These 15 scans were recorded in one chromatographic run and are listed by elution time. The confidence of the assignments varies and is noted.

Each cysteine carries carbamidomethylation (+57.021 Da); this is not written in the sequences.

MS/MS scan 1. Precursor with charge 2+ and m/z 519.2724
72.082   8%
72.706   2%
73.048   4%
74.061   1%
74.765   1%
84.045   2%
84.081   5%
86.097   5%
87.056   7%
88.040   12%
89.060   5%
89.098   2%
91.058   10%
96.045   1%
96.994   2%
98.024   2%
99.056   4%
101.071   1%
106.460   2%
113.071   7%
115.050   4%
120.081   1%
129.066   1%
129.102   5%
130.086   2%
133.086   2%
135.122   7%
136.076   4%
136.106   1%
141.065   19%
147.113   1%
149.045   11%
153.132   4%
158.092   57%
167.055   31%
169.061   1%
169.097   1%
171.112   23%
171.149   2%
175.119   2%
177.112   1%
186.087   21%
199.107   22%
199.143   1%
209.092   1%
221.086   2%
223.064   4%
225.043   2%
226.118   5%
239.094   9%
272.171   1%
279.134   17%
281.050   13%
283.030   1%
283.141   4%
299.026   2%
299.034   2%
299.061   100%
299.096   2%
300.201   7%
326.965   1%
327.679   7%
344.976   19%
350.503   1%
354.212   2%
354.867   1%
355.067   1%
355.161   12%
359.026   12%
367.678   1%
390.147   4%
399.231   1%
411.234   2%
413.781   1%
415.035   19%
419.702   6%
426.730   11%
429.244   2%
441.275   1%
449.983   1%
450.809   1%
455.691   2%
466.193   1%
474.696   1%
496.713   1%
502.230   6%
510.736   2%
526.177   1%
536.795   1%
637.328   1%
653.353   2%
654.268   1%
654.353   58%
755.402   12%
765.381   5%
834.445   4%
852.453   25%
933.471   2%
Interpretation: NAPTPQEFK[Label:13C(6)] (0.99)
Annotation: 153.132 y1+; 300.201 y2+; 429.244 y3+; 654.353 y5+; 327.679 y5++; 755.402 y6+; 852.453 y7+; 426.730 y7++; 186.087 b2+; 283.141 b3+; 135.122 y1-H2O+; 136.106 y1-NH3+; 411.234 y3-H2O+; 637.328 y5-NH3+; 834.445 y7-H2O+; 169.061 b2-NH3+; 87.056 a1+; 158.092 a2+; 355.161 int. PQE; 502.230 int. PQEF; 74.061 immonium T; 84.045 immonium E-H2O; 101.071 immonium Q; 120.081 immonium F

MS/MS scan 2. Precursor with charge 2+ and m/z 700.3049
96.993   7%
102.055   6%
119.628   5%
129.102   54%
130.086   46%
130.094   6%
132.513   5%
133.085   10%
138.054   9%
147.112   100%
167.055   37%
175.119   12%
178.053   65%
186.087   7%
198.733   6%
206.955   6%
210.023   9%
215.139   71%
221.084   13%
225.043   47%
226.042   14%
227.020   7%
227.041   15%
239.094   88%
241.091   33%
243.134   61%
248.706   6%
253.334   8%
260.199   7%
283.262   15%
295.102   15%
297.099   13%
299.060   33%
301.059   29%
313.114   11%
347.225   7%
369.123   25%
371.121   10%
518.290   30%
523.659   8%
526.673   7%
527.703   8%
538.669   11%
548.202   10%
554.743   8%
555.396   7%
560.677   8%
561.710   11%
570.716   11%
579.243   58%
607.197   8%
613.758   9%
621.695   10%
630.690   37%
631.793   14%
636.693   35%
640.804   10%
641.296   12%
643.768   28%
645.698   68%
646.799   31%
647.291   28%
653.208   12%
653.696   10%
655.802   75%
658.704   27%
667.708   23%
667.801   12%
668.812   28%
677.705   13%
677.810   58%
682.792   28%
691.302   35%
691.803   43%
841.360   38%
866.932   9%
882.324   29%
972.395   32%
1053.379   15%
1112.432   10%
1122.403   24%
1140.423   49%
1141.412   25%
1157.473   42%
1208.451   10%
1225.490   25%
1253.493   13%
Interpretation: LEGQMGEDGNSIK, carrying a sodium ion in place of a proton (+21.982 Da) at an undetermined site (0.90)
Annotation: 147.112 y1+; 260.199 y2+; 347.225 y3+; 518.290 y5+; 841.360 y8+; 972.395 y9+; 1157.473 y11+; 579.243 y11++; 643.768 y12++; 243.134 b2+; 882.324 b8+; 1053.379 b10+; 1140.423 b11+; 1253.493 b12+; 129.102 y1-H2O+; 130.086 y1-NH3+; 1122.403 b11-H2O+; 215.139 a2+; 691.302 precursor-H2O++; 691.803 precursor-NH3++; 102.055 immonium E

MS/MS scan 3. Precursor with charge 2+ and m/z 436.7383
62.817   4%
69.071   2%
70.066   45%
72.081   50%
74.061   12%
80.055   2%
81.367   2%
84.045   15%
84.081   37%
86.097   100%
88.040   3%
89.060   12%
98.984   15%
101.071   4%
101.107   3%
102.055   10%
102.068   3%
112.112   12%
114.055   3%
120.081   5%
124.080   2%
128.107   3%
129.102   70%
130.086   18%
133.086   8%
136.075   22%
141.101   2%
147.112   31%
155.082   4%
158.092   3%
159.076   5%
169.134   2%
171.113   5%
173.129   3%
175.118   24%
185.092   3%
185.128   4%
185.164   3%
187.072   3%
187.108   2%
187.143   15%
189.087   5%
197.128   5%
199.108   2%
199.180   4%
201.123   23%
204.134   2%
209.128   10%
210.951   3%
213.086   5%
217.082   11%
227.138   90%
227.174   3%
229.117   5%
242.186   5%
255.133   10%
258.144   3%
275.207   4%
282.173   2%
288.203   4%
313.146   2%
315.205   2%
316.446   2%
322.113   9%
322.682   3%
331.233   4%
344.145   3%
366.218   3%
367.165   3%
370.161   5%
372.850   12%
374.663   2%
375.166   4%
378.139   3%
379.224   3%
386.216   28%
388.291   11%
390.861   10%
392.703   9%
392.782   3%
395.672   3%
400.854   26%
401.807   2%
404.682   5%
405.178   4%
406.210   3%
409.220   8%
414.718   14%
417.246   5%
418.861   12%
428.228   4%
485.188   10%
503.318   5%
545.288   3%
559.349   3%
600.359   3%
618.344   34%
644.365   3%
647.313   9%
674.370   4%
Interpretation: [Delta:H(2)C(2)]-DLDDLKK (0.80) / another sequence or form (0.20)
Annotation: 147.112 y1+; 275.207 y2+; 388.291 y3+; 503.318 y4+; 618.344 y5+; 366.218 y6++; 255.133 b2+; 370.161 b3+; 485.188 b4+; 129.102 y1-H2O+; 130.086 y1-NH3+; 114.055 a1+; 227.138 a2+; 428.228 precursor-NH3++; 344.145 int. LDD; 84.081 immonium K-NH3; 86.097 immonium L/I; 88.040 immonium D; 101.107 immonium K

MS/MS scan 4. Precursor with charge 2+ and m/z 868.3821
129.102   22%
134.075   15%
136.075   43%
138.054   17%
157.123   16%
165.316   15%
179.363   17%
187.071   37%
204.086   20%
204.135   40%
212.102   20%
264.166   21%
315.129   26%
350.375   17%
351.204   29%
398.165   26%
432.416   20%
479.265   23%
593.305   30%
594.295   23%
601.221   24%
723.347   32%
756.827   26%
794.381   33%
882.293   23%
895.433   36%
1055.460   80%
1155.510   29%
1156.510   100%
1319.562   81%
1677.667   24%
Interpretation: ADAGTYTCTAEN[Deamidated]QFGK via the M+1 peak (0.85) / another sequence or form (0.15)
Annotation: 204.135 y2+; 351.204 y3+; 479.265 y4+; 594.295 y5+; 723.347 y6+; 794.381 y7+; 895.433 y8+; 1055.460 y9+; 1156.510 y10+; 1319.562 y11+; 187.071 b2+; 315.129 b4+; 129.102 y1-H2O+; 398.165 b5-H2O+; 136.075 immonium Y

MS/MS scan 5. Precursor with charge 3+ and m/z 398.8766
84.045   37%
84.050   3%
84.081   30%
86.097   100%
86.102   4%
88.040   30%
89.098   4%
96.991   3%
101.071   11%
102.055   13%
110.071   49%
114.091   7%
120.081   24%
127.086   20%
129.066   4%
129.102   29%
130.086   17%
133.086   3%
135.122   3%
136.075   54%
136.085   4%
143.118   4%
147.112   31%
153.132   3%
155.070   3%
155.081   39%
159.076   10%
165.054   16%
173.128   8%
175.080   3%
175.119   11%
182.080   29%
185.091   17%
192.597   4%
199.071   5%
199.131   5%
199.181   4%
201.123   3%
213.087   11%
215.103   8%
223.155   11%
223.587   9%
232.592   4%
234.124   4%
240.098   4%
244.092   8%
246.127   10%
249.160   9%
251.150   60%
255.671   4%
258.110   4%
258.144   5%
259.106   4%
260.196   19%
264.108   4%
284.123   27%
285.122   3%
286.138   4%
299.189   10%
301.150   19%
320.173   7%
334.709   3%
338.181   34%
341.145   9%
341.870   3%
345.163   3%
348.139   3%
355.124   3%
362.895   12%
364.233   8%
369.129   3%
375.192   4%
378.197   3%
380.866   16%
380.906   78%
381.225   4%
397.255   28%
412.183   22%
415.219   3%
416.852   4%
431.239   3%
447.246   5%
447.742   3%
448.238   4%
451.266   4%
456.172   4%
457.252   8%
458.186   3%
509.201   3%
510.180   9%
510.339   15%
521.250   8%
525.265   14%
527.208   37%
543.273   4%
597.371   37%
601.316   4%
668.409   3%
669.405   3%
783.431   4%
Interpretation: [Delta:H(2)C(2)]-AGEQDASIHLK (0.85) / another sequence or form (0.15)
Annotation: 147.112 y1+; 260.196 y2+; 397.255 y3+; 199.131 y3++; 510.339 y4+; 255.671 y4++; 597.371 y5+; 299.189 y5++; 668.409 y6+; 334.709 y6++; 783.431 y7+; 155.081 b2+; 284.123 b3+; 412.183 b4+; 527.208 b5+; 129.102 y1-H2O+; 130.086 y1-NH3+; 447.246 y8-H2O++; 447.742 y8-NH3++; 509.201 b5-H2O+; 510.180 b5-NH3+; 127.086 a2+; 320.173 int. SIH-H2O; 338.181 int. SIH; 364.233 int. IHL; 451.266 int. SIHL; 84.045 immonium E-H2O; 84.081 immonium K-NH3; 86.097 immonium L/I; 88.040 immonium D; 101.071 immonium Q; 102.055 immonium E; 110.071 immonium H

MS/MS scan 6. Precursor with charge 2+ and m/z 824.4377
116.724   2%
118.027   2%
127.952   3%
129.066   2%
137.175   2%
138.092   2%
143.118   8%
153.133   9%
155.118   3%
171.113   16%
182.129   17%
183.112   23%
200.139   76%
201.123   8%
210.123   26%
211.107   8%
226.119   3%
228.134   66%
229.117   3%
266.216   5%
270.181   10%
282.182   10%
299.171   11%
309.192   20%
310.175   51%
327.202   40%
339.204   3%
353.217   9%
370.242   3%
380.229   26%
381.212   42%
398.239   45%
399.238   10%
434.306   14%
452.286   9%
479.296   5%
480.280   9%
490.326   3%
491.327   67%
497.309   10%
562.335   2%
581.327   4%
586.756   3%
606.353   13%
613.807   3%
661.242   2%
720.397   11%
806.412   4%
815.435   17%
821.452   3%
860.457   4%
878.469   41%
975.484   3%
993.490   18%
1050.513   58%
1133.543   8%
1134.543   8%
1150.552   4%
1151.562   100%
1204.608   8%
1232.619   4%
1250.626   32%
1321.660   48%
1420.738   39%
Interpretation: QVVAVTGDGTNDGPALK[Label:13C(6)] (0.99)
Annotation: 153.133 y1+; 266.216 y2+; 434.306 y4+; 491.327 y5+; 606.353 y6+; 720.397 y7+; 821.452 y8+; 878.469 y9+; 993.490 y10+; 1050.513 y11+; 1151.562 y12+; 1250.626 y13+; 1321.660 y14+; 1420.738 y15+; 228.134 b2+; 327.202 b3+; 398.239 b4+; 497.309 b5+; 860.457 y9-H2O+; 975.484 y10-H2O+; 1133.543 y12-H2O+; 1134.543 y12-NH3+; 1232.619 y13-H2O+; 210.123 b2-H2O+; 211.107 b2-NH3+; 309.192 b3-H2O+; 310.175 b3-NH3+; 380.229 b4-H2O+; 381.212 b4-NH3+; 479.296 b5-H2O+; 480.280 b5-NH3+; 581.327 b6-NH3+; 200.139 a2+; 370.242 a4+; 815.435 precursor-H2O++; 143.118 int. VA-CO; 171.113 int. VA; 183.112 int. VT-H2O; 201.123 int. VT; 226.119 int. GPA; 270.181 int. VVA; 282.182 int. PAL; 339.204 int. GPAL

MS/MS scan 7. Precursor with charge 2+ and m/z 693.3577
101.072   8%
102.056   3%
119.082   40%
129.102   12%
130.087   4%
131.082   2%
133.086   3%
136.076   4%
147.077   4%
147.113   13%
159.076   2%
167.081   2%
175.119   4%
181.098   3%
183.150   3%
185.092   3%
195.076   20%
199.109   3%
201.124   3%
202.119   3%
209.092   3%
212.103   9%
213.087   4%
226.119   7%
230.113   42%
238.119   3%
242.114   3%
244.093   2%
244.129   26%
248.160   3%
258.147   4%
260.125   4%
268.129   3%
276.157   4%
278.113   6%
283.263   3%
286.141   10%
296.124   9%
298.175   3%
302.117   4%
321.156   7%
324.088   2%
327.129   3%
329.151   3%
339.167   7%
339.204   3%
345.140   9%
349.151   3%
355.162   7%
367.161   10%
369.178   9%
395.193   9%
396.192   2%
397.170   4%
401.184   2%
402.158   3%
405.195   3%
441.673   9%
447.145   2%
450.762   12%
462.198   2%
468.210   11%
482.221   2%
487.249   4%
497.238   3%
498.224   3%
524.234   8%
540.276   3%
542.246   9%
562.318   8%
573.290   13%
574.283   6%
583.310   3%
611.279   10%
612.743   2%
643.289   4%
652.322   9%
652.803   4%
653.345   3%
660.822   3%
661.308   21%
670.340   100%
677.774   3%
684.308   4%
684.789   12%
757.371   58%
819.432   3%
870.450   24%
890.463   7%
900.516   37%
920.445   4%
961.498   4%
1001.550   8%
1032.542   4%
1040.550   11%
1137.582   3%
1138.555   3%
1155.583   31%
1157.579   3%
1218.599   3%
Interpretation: TQN[Deamidated]GLLSPPAEEK via the M+1 peak (0.90)
Annotation: 147.113 y1+; 276.157 y2+; 405.195 y3+; 573.290 y5+; 670.340 y6+; 757.371 y7+; 870.450 y8+; 1040.550 y10+; 1155.583 y11+; 230.113 b2+; 345.140 b3+; 402.158 b4+; 129.102 y1-H2O+; 130.087 y1-NH3+; 258.147 y2-H2O+; 652.322 y6-H2O+; 1137.582 y11-H2O+; 1138.555 y11-NH3+; 212.103 b2-H2O+; 213.087 b2-NH3+; 327.129 b3-H2O+; 497.238 b5-H2O+; 498.224 b5-NH3+; 202.119 a2+; 167.081 int. SP-H2O; 185.092 int. SP; 201.124 int. LS; 244.093 int. QN[Deamidated]; 286.141 int. N[Deamidated]GL; 298.175 int. LSP; 395.193 int. PPAE; 524.234 int. PPAEE; 101.072 immonium Q; 102.056 immonium E

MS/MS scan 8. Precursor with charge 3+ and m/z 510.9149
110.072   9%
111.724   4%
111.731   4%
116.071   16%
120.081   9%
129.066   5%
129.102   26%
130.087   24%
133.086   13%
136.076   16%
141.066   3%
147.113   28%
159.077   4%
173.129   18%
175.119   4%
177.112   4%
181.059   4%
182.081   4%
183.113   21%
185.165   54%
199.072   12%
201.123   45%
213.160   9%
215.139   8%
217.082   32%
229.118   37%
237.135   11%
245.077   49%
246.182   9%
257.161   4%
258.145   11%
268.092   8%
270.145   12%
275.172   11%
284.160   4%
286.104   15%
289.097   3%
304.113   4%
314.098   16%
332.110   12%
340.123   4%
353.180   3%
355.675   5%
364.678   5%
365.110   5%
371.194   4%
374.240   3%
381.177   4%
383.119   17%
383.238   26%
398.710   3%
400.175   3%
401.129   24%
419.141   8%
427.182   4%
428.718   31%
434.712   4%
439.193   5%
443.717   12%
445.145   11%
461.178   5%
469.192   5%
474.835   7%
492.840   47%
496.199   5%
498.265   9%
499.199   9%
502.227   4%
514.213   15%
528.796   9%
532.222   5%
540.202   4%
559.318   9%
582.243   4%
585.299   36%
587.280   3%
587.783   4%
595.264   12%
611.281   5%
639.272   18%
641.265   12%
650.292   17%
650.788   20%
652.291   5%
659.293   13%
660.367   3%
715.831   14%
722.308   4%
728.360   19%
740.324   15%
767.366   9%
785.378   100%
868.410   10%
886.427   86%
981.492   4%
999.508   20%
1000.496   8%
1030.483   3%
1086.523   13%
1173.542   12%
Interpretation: IDESSLTGE[Methyl]SDHVK (0.90)
Annotation: 147.113 y1+; 246.182 y2+; 383.238 y3+; 498.265 y4+; 585.299 y5+; 728.360 y6+; 364.678 y6++; 785.378 y7+; 886.427 y8+; 443.717 y8++; 999.508 y9+; 1086.523 y10+; 587.280 y11++; 229.118 b2+; 532.222 b5+; 129.102 y1-H2O+; 130.087 y1-NH3+; 355.675 y6-H2O++; 767.366 y7-H2O+; 868.410 y8-H2O+; 434.712 y8-H2O++; 981.492 y9-H2O+; 427.182 b4-H2O+; 514.213 b5-H2O+; 201.123 a2+; 286.104 int. ESS-H2O; 304.113 int. ESS; 314.098 int. DES-H2O; 332.110 int. DES; 340.123 int. SDH; 419.141 int. DESS; 439.193 int. SDHV; 110.072 immonium H; 587.783 y11++ isotope

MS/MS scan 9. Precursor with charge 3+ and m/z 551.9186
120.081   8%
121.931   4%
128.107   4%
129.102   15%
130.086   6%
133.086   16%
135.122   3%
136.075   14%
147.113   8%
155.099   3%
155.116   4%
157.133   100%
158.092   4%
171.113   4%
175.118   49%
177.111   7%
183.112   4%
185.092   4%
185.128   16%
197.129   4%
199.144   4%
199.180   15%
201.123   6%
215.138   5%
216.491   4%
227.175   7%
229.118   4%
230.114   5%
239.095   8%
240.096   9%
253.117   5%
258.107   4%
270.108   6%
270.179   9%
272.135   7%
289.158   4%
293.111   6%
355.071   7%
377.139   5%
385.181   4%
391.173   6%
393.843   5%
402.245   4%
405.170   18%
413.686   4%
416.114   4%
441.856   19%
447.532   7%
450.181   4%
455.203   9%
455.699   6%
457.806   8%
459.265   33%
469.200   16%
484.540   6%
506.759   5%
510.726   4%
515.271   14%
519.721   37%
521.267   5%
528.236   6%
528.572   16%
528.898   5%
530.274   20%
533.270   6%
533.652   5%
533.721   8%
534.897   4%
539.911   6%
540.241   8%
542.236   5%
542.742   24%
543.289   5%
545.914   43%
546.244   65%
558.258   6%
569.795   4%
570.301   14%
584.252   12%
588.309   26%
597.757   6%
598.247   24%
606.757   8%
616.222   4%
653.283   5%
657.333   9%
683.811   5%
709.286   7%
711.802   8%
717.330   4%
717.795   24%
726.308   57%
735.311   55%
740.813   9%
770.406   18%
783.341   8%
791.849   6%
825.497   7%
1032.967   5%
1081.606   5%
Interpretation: AIEQSIEQEEGLNR plus a calcium ion in place of two protons (+37.947 Da), site not determined (0.90)
Annotation: 175.118 y1+; 289.158 y2+; 402.245 y3+; 459.265 y4+; 588.309 y5+; 606.757 y10++; 447.532 y11+++; 735.311 y12++; 791.849 y13++; 528.236 y13+++; 185.128 b2+; 158.092 y1-NH3+; 272.135 y2-NH3+; 570.301 y5-H2O+; 597.757 y10-H2O++; 598.247 y10-NH3++; 726.308 y12-H2O++; 783.341 y13-NH3++; 157.133 a2+; 545.914 precursor-H2O+++; 546.244 precursor-NH3+++; 171.113 int. GL; 183.112 int. SI-H2O; 201.123 int. SI; 230.114 int. EQ-CO; 240.096 int. EQ-H2O; 258.107 int. EQ

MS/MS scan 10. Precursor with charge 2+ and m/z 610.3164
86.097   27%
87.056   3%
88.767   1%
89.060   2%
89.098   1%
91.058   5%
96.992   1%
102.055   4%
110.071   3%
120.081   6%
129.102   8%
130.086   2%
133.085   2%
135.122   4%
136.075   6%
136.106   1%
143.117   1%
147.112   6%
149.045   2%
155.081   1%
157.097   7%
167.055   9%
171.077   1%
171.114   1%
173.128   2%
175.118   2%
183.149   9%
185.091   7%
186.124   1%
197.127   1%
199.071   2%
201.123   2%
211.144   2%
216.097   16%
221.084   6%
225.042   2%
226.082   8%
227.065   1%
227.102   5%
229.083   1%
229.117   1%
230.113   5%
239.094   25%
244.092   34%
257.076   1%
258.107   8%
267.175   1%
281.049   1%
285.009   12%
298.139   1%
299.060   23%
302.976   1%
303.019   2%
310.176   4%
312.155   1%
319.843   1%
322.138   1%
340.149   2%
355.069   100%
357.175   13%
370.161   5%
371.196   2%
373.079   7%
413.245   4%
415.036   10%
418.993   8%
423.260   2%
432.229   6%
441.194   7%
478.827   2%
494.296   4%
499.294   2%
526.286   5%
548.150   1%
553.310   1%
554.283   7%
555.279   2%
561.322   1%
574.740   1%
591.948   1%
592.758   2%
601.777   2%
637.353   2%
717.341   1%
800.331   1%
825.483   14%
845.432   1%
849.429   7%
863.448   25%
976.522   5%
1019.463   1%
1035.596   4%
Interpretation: NEIPEE[Methyl]ALYK (0.85) / NEIPE[Methyl]EALYK (0.05)
Positional isomers that this scan does not fully resolve.
Annotation, taking the likeliest candidate: 147.112 y1+; 310.176 y2+; 423.260 y3+; 494.296 y4+; 637.353 y5+; 863.448 y7+; 432.229 y7++; 244.092 b2+; 357.175 b3+; 129.102 y1-H2O+; 130.086 y1-NH3+; 845.432 y7-H2O+; 226.082 b2-H2O+; 227.065 b2-NH3+; 340.149 b3-NH3+; 87.056 a1+; 216.097 a2+; 370.161 int. PEE[Methyl]; 441.194 int. PEE[Methyl]A; 554.283 int. PEE[Methyl]AL; 717.341 int. PEE[Methyl]ALY; 86.097 immonium L/I; 102.055 immonium E; 136.075 immonium Y

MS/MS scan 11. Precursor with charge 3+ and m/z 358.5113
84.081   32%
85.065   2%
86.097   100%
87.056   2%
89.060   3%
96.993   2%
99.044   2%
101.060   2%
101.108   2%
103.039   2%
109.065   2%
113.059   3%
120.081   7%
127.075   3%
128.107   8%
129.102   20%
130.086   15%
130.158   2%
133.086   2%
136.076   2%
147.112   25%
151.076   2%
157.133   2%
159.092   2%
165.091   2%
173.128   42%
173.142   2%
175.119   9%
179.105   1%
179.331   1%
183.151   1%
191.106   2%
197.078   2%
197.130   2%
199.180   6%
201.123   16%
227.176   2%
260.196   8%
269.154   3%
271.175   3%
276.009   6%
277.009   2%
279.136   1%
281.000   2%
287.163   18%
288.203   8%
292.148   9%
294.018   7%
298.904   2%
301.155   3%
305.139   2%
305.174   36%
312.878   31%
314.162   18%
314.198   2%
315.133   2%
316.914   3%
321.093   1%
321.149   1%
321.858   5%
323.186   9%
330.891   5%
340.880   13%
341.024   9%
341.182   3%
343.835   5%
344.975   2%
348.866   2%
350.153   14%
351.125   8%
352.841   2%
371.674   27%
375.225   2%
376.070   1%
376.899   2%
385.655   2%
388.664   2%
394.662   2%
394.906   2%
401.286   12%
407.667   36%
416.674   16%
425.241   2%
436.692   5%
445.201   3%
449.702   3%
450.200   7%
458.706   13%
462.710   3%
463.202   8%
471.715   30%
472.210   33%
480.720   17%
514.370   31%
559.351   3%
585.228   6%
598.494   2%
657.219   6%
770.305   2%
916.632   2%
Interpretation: LAIFTDDIK + a calcium ion in place of two protons (+37.947 Da) (site open) (0.90)
Annotation: 147.112 y1+; 260.196 y2+; 375.225 y3+; 388.664 y6++; 445.201 y7++; 480.720 y8++; 129.102 y1-H2O+; 130.086 y1-NH3+; 436.692 y7-NH3++; 471.715 y8-H2O++; 472.210 y8-NH3++; 157.133 a2+; 84.081 immonium K-NH3; 86.097 immonium L/I; 101.108 immonium K; 120.081 immonium F

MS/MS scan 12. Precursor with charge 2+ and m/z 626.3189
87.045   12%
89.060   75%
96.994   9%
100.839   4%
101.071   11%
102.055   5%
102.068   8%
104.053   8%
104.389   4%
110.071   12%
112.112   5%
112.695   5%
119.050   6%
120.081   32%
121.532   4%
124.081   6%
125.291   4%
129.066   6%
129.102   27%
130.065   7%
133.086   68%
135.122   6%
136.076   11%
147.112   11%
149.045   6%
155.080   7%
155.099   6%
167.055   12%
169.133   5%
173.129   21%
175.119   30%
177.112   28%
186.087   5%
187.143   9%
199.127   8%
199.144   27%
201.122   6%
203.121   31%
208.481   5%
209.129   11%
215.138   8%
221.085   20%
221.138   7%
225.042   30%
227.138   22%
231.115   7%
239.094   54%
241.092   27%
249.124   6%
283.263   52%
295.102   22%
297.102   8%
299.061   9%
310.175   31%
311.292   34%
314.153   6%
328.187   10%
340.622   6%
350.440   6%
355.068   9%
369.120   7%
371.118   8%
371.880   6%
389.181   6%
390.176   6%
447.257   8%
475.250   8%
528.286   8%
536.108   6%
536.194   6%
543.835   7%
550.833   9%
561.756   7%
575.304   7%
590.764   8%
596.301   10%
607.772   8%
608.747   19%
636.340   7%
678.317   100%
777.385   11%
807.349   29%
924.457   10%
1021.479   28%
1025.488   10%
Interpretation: [Delta:H(2)C(2)]-LSTFVPYQDR (0.80) / another sequence or form (0.20)
Annotation: 175.119 y1+; 678.317 y5+; 777.385 y6+; 924.457 y7+; 1025.488 y8+; 227.138 b2+; 328.187 b3+; 475.250 b4+; 209.129 b2-H2O+; 310.175 b3-H2O+; 112.112 a1+; 199.144 a2+; 447.257 a4+; 389.181 int. PYQ; 101.071 immonium Q; 120.081 immonium F; 136.076 immonium Y

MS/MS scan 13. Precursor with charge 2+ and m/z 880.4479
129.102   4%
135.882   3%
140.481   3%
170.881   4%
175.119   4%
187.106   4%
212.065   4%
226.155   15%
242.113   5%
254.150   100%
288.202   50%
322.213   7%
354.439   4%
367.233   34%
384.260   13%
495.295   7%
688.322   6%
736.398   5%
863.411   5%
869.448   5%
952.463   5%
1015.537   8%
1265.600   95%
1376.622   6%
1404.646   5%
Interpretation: [Delta:H(2)C(2)]-LNIQPSETDYAVDIR (0.85) / another sequence or form (0.15)
Annotation: 175.119 y1+; 288.202 y2+; 736.398 y6+; 952.463 y8+; 1265.600 y11+; 254.150 b2+; 367.233 b3+; 495.295 b4+; 1376.622 y12-NH3+; 688.322 y12-H2O++; 226.155 a2+

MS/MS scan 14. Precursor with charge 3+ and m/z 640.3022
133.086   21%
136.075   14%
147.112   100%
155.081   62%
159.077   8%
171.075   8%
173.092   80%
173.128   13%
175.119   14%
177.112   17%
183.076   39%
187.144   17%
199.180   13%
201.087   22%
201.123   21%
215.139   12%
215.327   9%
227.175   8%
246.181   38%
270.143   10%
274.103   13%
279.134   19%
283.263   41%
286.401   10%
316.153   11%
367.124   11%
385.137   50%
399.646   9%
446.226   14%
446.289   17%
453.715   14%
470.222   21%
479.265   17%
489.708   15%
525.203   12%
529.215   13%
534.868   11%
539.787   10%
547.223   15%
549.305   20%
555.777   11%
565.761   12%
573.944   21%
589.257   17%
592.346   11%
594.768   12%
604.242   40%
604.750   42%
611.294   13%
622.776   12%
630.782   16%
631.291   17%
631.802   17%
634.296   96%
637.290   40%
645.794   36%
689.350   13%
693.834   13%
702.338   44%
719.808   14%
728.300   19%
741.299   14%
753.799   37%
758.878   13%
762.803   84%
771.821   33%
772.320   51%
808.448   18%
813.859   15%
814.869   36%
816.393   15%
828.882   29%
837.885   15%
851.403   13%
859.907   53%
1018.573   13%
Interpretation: EASDIILTDDNFTSIVK + a calcium ion in place of two protons (+37.947 Da) (site open) (0.90)
Annotation: 147.112 y1+; 246.181 y2+; 446.289 y4+; 808.448 y7+; 589.257 y10++; 645.794 y11++; 702.338 y12++; 758.878 y13++; 816.393 y14++; 859.907 y15++; 201.087 b2+; 215.139 y4-NH3++; 637.290 y11-NH3++; 693.834 y12-NH3++; 851.403 y15-NH3++; 183.076 b2-H2O+; 385.137 b4-H2O+; 611.294 b6-H2O+; 173.092 a2+; 634.296 precursor-H2O+++; 159.077 int. AS; 173.128 int. SI-CO; 199.180 int. II-CO; 201.123 int. SI; 227.175 int. II; 274.103 int. ASD

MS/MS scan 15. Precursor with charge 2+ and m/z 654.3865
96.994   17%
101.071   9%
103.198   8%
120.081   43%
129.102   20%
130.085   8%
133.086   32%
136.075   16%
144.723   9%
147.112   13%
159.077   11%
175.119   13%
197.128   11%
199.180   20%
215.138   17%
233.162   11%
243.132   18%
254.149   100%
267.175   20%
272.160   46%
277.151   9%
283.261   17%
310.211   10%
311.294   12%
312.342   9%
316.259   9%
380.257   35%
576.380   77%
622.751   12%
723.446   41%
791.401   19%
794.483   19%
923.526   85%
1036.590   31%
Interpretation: GTLIEAFPVLGGK[Label:13C(6)] (0.99)
Annotation: 267.175 y3+; 380.257 y4+; 576.380 y6+; 723.446 y7+; 794.483 y8+; 923.526 y9+; 159.077 b2+; 272.160 b3+; 254.149 b3-H2O+; 197.128 int. PV; 215.138 int. TL; 243.132 int. IE; 310.211 int. PVL; 120.081 immonium F

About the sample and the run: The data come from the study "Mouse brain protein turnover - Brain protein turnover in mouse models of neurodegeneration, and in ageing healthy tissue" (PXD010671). Species: Mus musculus. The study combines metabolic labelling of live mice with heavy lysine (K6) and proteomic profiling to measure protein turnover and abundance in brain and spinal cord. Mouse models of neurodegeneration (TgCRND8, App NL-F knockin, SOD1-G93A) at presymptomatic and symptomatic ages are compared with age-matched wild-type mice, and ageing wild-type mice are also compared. Conditions of this sample: medium: heavy lysine (13C6-lysine) diet. enzyme=trypsin. MS2 spectra: HCD, acquired on Q Exactive.